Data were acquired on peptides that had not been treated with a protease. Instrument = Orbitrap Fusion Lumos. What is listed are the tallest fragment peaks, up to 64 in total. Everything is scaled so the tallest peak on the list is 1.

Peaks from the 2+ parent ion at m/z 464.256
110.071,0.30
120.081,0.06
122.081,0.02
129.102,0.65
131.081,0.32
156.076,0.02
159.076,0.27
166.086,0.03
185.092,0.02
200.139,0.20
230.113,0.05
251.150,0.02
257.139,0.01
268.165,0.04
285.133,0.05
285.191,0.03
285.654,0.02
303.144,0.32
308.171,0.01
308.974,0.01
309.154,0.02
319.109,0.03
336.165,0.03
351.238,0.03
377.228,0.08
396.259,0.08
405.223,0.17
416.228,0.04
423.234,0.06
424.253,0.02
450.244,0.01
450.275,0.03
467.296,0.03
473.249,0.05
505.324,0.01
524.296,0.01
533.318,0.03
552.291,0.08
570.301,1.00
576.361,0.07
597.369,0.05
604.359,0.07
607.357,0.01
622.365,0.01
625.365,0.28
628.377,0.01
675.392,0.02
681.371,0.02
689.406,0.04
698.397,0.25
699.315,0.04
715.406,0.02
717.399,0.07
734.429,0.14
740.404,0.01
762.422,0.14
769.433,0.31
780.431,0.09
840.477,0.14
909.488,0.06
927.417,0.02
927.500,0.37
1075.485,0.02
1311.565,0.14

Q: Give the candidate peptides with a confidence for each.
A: SAAKPGLHF (prob. 0.99)

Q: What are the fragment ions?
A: 570.301 -> y5, 927.500 -> precursor, 303.144 -> y2, 131.081 -> a2, 769.433 -> y7, 110.071 -> immonium H, 625.365 -> b7, 159.076 -> b2, 698.397 -> y6, 200.139 -> internal AK, 405.223 -> internal PGLH, 734.429 -> a8, 762.422 -> b8, 840.477 -> y8, 396.259 -> internal KPGL, 120.081 -> immonium F, 473.249 -> y4, 597.369 -> a7, 285.133 -> y2-H2O, 230.113 -> b3, 268.165 -> internal PGL, 416.228 -> y3, 166.086 -> y1, 681.371 -> y6-NH3, 285.654 -> y5^2, 251.150 -> internal LH, 607.357 -> b7-H2O, 308.171 -> internal GLH

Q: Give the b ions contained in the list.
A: b2, b3, b7 and b8.

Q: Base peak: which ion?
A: The peak at m/z 570.301 comes from y5, that is, the last 5 residues (PGLHF), charge 1+.